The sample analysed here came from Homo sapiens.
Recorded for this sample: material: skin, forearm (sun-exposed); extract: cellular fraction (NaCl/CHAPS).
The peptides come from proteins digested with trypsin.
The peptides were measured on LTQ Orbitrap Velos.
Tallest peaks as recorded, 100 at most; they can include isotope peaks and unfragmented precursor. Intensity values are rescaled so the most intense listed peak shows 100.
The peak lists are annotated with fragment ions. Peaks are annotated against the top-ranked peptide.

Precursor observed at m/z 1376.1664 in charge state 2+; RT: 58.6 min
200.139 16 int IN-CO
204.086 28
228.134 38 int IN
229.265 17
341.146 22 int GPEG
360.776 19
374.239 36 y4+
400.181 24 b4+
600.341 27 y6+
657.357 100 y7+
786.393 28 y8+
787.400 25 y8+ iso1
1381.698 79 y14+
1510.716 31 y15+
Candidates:
1) GDINIEGPSMNIEGPDLNVEGPEGGLK | probable
PTMs: none
Formula: C116H187N31O44S
Calculated monoisotopic mass: 2750.3069 Da
Bond coverage: 7 of 26
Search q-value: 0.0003
Species: Homo sapiens
Measured neutral mass: 2750.318 Da
Residues the ladder does not order: G1-N4, I5-I12, G14-V19, P22-E23, G24-K27